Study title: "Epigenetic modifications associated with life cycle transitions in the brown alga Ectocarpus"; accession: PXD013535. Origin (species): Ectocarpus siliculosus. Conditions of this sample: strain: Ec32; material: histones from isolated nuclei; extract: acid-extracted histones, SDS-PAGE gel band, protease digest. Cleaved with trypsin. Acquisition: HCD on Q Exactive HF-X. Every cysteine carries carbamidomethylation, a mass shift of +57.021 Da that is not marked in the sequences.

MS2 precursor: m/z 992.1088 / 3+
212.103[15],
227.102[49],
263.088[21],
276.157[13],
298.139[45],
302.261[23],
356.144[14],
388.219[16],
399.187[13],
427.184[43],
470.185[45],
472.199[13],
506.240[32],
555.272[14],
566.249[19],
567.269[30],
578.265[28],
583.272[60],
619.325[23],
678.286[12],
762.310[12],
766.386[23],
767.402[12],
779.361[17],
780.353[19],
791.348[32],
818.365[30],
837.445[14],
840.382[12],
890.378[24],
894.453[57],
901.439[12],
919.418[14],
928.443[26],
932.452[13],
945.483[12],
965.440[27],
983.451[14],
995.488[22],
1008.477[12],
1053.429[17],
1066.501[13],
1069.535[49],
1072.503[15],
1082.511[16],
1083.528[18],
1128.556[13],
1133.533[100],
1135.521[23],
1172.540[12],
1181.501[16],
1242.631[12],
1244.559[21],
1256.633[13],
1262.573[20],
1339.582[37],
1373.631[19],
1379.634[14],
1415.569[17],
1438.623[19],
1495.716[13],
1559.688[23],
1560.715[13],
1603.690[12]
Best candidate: MMLEEQQYQFSPEAEPAFFDYVM(ox)K - 90%
PTMs: oxidation on M23; Formula: C135H192N28O42S3; Theoretical neutral mass: 2973.2911 Da; Precursor mass error: +4.5 ppm; Share of listed intensity explained: 36%; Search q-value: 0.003; Measured neutral mass: 2973.305 Da; Order not shown by the fragments: L3-Q6, F10-S11, P12-A14, P16-A17, F19-K24
What each peak is:
212.103[15] (none),
227.102[49] (none),
263.088[21] (b2+),
276.157[13] (none),
298.139[45] (PEA internal),
302.261[23] (none),
356.144[14] (none),
388.219[16] (none),
399.187[13] (none),
427.184[43] (PEAE internal),
470.185[45] (none),
472.199[13] (none),
506.240[32] (none),
555.272[14] (none),
566.249[19] (none),
567.269[30] (y9++),
578.265[28] (none),
583.272[60] (none),
619.325[23] (none),
678.286[12] (none),
762.310[12] (b6+),
766.386[23] (none),
767.402[12] (none),
779.361[17] (none),
780.353[19] (y13++),
791.348[32] (none),
818.365[30] (y6+),
837.445[14] (none),
840.382[12] (none),
890.378[24] (b7+),
894.453[57] (none),
901.439[12] (y7-CH4SO+),
919.418[14] (none),
928.443[26] (none),
932.452[13] (none),
945.483[12] (none),
965.440[27] (y7+),
983.451[14] (none),
995.488[22] (none),
1008.477[12] (none),
1053.429[17] (b8+),
1066.501[13] (none),
1069.535[49] (y9-CH4SO+),
1072.503[15] (none),
1082.511[16] (none),
1083.528[18] (none),
1128.556[13] (none),
1133.533[100] (y9+),
1135.521[23] (none),
1172.540[12] (none),
1181.501[16] (b9+),
1242.631[12] (none),
1244.559[21] (y10-H2O+),
1256.633[13] (none),
1262.573[20] (y10+),
1339.582[37] (none),
1373.631[19] (none),
1379.634[14] (none),
1415.569[17] (b11+),
1438.623[19] (none),
1495.716[13] (none),
1559.688[23] (y13+),
1560.715[13] (none),
1603.690[12] (none)